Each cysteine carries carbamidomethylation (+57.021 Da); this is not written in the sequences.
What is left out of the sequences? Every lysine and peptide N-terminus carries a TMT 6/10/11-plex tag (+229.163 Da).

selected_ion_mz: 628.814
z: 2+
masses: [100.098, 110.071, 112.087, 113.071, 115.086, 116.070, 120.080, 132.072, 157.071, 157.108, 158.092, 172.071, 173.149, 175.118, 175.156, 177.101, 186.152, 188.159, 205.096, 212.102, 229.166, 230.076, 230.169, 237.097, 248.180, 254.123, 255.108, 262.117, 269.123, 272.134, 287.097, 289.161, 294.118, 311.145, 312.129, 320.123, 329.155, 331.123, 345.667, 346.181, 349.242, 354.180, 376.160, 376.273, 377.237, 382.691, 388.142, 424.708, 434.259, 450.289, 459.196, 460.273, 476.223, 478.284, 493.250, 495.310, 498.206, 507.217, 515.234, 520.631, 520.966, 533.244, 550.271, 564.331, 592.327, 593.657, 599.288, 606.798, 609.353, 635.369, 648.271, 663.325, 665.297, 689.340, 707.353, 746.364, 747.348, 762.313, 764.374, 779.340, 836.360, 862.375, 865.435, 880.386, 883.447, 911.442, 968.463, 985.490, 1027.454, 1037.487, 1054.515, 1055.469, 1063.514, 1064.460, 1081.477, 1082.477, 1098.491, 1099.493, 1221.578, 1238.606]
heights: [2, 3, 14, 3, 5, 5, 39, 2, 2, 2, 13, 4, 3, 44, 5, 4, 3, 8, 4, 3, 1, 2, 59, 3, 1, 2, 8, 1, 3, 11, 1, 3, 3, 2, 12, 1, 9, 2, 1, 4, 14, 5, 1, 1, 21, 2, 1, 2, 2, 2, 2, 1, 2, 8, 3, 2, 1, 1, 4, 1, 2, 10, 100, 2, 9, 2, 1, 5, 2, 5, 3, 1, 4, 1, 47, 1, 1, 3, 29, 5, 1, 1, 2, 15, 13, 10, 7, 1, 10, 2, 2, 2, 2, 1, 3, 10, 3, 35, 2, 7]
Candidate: FTNDGFGNR (99%)
Mods: only the fixed ones; Intensity explained: 72%; Cleavages seen: 8 of 8; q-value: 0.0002; Organism: Nematostella vectensis; Precursor neutral mass: 1255.613 Da
Ion assignments: y1+ (175.118), y2+ (289.161), y3+ (346.181), y4+ (493.250), y5+ (550.271), y6+ (665.297), y7+ (779.340), y8+ (880.386), b1+ (377.237), b2+ (478.284), b3+ (592.327), b4+ (707.353), b5+ (764.374), b6+ (911.442), b7+ (968.463), y1-H2O+ (157.108), y1-NH3+ (158.092), y2-NH3+ (272.134), y3-NH3+ (329.155), y4-NH3+ (476.223), y5-NH3+ (533.244), y6-NH3+ (648.271), y7-NH3+ (762.313), y8-H2O+ (862.375), b2-H2O+ (460.273), b4-H2O+ (689.340), b5-H2O+ (746.364), b5-NH3+ (747.348), a1+ (349.242), a2+ (450.289), a3+ (564.331), a6+ (883.447), internal-GN (172.071), internal-GF-CO (177.101), internal-GF (205.096), internal-ND (230.076), internal-GFG (262.117), internal-NDG (287.097), internal-DGF (320.123), internal-TND (331.123), internal-GFGN (376.160), internal-TNDG (388.142), imm. R-NH3 (112.087), imm. F (120.080), tag ion (230.169)

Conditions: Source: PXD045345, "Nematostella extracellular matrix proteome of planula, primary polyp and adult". The material is from Nematostella vectensis. Protease used: trypsin. The instrument was Q Exactive.